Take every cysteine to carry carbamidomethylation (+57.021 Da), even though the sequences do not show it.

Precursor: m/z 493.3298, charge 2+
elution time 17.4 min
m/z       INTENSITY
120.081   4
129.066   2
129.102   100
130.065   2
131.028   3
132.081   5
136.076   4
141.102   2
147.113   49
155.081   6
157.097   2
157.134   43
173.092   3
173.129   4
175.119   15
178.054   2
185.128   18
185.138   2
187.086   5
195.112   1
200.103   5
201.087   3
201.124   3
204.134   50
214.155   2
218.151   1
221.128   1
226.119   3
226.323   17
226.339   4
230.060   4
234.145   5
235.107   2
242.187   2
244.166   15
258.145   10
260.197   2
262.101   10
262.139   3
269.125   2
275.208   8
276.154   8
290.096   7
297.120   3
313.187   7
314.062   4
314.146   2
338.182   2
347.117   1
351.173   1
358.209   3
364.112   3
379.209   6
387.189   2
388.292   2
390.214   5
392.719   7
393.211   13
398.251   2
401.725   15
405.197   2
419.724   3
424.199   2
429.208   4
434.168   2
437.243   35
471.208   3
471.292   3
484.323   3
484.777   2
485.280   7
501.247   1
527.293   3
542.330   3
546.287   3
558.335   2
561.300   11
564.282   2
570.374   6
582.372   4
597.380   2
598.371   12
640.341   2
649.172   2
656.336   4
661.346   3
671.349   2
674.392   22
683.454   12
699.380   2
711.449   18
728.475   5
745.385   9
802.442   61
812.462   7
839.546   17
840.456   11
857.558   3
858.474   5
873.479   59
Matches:
  RLQSIIKK (prob. 0.90)
Mods: none
Molecular formula: C44H84N14O11
Monoisotopic mass: 984.6444 Da
Intensity explained: 27%
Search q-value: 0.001
Protein's organism: Rattus norvegicus
Measured neutral mass: 984.645 Da
Order taken from the database: R1-Q3
Peaks accounted for: 147.113 is y1, 275.208 is y2, 388.292 is y3, 398.251 is b3, 485.280 is b4, 598.371 is b5, 711.449 is b6, 839.546 is b7, 129.102 is y1-H2O, 570.374 is a5, 683.454 is a6, 484.323 is precursor-H2O 2+

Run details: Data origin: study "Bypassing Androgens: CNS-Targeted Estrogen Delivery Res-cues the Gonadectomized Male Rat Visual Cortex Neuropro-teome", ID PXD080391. The sample analysed here came from Rattus norvegicus. Sample details: strain: Brown Norway; material: visual cortex. The digestion used trypsin. The instrument was Orbitrap Exploris 480.